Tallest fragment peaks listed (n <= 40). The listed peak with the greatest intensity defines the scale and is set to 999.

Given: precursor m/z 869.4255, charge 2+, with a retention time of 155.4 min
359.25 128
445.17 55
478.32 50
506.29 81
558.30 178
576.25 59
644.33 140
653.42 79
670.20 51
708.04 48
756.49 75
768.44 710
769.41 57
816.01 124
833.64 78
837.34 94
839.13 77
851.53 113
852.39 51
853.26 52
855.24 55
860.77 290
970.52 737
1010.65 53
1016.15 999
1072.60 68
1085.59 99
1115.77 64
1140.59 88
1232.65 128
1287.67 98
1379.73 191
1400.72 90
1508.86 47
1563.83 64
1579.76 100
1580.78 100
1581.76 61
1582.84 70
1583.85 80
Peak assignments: 970.52: y8, 1085.59: y9 +D, 1232.65: y10 +F, 1379.73: y11 +F, 359.25: b1 +(+229.16)-E, 506.29: b2 +F, 653.42: b3 +F, 768.44: b4 +D, 1140.59: b8, 1287.67: b9 +F, 1400.72: b10 +L, 1563.83: b11 +Y, 837.34: b5-H2O, 478.32: a2, 860.77: precursor-H2O^2
Top candidate: (+229.16)-EFFDSNGNFLYR (prob. 99%)
Mods: a TMT 6/10/11-plex tag on the N-terminus
Formula: C78[13C]4H113N18[15N]O23
Calculated mass: 1736.8361 Da
Error: +0.2 ppm
Explained intensity: 51%
Bonds covered: 8 of 11
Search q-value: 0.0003
Organism: Homo sapiens
Observed mass: 1736.836 Da

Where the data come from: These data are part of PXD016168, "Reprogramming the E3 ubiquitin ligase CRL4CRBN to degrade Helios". Organism(s): Homo sapiens. Sample conditions: run type: fraction series; strain: Jurkat; material: cells; health: T-cell acute lymphoblastic leukemia cell line; time: 4 hours; tmt channels: vehicle (DMSO) x3, ALV1 1 µM, ALV2 1 µM; fraction: 13. Proteins were digested with trypsin. Instrument used: Orbitrap Fusion Lumos. Fragmentation used: CID. Fragment tolerance: 0.5 m/z.